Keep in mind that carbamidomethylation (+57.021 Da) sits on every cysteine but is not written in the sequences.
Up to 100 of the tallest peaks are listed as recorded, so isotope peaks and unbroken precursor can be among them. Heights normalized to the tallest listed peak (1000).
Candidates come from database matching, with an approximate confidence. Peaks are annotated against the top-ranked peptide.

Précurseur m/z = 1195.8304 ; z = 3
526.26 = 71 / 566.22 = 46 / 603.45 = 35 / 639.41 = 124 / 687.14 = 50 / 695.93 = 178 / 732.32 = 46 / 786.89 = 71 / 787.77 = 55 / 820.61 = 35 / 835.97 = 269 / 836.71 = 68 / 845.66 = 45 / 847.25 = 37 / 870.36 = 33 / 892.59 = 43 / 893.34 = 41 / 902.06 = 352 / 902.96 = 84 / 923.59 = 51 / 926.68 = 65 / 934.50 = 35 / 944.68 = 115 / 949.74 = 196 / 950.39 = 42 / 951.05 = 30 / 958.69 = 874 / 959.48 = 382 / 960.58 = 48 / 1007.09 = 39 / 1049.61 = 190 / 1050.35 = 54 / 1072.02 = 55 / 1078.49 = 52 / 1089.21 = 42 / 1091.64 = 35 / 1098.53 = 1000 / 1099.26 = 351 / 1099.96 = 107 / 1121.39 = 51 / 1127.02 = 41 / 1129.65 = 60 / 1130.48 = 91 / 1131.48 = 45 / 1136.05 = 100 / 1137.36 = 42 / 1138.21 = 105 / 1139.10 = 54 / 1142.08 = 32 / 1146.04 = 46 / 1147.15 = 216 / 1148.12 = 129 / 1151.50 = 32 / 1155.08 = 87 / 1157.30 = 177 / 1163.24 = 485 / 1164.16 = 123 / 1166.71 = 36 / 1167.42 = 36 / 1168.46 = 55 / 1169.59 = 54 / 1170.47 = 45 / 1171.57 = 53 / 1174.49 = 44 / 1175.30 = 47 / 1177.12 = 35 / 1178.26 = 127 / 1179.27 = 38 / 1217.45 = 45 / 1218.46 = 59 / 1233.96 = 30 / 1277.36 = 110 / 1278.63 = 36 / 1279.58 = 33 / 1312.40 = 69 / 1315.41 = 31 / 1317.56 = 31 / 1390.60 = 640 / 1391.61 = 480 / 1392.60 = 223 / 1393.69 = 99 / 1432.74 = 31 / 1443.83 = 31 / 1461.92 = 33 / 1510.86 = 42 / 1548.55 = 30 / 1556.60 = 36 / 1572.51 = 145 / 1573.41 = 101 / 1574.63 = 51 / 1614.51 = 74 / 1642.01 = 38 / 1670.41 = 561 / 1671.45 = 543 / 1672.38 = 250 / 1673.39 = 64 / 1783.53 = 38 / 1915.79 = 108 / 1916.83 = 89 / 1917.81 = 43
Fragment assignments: 566.22 (b_5), 639.41 (b_12²⁺), 695.93 (b_13²⁺), 732.32 (y_6), 835.97 (y_14²⁺), 847.25 (y_7), 902.06 (b_17²⁺), 949.74 (b_18-H2O²⁺ or b_18-NH3²⁺), 958.69 (b_18²⁺), 1049.61 (y_18²⁺ or y_19-H3PO4²⁺), 1078.49 (b_10), 1098.53 (y_19²⁺), 1136.05 (b_21²⁺), 1155.08 (y_20²⁺), 1163.24 (parent-H3PO4³⁺), 1277.36 (b_12), 1315.41 (y_11), 1390.60 (b_13), 1391.61 (b_13 iso1), 1556.60 (b_28²⁺), 1572.51 (y_14-H3PO4), 1670.41 (y_14), 1671.45 (y_14 iso1), 1783.53 (y_15), 1915.79 (b_18), 1916.83 (b_18 iso1)
Candidates, best first: {"M[Oxidation]LPHAPGVQMQAIPEDAIPEES[Phospho]GDEDEEDPDK": "tentative, 60%", "MLPHAPGVQM[Oxidation]QAIPEDAIPEES[Phospho]GDEDEEDPDK": "tentative, 40%"}
The doubt is over which residue is modified.
Protein match: Histone deacetylase 1 (Hdac1, O09106)
Location: 372-403
Species: Mus musculus
Measured neutral mass: 3584.469 Da

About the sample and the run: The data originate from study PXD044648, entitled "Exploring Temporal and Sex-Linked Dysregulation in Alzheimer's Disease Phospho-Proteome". The origin of the sample is Mus musculus. Sample conditions: material: hippocampus; time: 9 months of age; extract: TiO2-enriched phosphopeptides. The protein sample was treated with trypsin for digestion. Data were collected with CID fragmentation on LTQ Orbitrap Elite. Expect fragment mass errors of up to 0.5 m/z.